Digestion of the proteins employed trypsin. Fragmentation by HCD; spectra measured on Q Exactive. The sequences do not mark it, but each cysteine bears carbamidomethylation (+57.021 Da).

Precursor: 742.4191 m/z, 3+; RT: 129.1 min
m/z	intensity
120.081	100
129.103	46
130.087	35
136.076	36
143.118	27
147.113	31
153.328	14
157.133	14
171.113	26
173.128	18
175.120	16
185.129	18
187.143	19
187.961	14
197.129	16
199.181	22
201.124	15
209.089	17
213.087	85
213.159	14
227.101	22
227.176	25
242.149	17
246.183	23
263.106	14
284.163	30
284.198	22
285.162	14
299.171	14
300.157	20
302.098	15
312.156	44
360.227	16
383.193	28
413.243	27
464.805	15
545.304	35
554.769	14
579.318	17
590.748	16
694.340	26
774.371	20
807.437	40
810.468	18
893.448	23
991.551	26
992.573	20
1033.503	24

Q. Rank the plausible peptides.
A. VALIDQGLIPDVAILDADFVK
Reliability: confident

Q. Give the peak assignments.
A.
- F immonium, 120.081
- y(1)-H2O, 129.103
- y(1)-NH3, 130.087
- a(2), 143.118
- y(1), 147.113
- b(2), 171.113
- y(3)++, 197.129
- y(2), 246.183
- b(3), 284.198
- int QGL, 299.171
- int LDA, 300.157
- int DAD, 302.098
- int PDV, 312.156
- int PDVA, 383.193
- int ALID, 413.243
- y(5), 579.318
- y(6), 694.340
- y(7), 807.437
- b(8), 810.468
- y(9), 991.551

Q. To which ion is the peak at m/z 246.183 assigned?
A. That peak, m/z 246.183, is y(2): the last 2 residues (VK), charge 1+.

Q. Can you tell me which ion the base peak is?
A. m/z: 120.081 | Ion: F immonium | Description: the immonium ion of phenylalanine

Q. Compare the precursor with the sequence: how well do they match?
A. Referenced to the computed m/z of 742.4191, the error is 0.0 ppm.